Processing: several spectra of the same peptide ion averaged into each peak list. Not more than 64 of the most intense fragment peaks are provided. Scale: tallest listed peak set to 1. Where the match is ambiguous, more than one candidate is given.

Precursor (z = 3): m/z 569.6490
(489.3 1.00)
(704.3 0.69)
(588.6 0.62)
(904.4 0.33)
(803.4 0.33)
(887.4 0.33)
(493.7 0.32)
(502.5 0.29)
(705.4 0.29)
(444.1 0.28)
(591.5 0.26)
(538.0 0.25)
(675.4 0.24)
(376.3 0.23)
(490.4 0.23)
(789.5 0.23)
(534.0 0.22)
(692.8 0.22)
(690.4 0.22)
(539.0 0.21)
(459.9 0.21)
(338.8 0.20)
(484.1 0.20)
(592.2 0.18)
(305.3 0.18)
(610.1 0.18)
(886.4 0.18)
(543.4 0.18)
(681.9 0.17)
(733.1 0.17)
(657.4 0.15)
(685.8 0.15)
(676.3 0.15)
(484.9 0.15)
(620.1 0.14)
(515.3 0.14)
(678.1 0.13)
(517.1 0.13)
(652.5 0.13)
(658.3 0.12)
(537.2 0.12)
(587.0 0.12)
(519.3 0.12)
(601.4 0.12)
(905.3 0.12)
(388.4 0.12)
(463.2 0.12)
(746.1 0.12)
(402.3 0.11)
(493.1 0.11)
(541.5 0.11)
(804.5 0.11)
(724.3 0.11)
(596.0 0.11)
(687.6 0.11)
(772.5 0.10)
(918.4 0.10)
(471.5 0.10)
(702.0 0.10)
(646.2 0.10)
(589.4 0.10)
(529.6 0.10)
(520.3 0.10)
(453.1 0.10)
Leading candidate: LKDSFIVDNSVLASAK
How sure: confident
Close rivals: -
Modified residues: none | Elemental formula: C76H127N19O25 | Share of listed intensity explained: 46% | Bond coverage: 8 of 15 | Organism: Schizosaccharomyces pombe | Residues the ladder does not order: L1-I6, S14-K16
Assignments:
305.3 → y3
376.3 → y4
459.9 → b8++
489.3 → y5
490.4 → y5 isotope
502.5 → y10++
517.1 → b9++
588.6 → y6
589.4 → y6 isotope
610.1 → b11++
657.4 → y7-H2O or b12-H2O++
675.4 → y7
702.0 → b13++
704.3 → b6
705.4 → b6 isotope
789.5 → y8
803.4 → b7
804.5 → b7 isotope
904.4 → y9
905.3 → y9 isotope
918.4 → b8

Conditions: Sample: Schizosaccharomyces pombe. Fragmentation type: CID. Fragment tolerance: 0.5 m/z.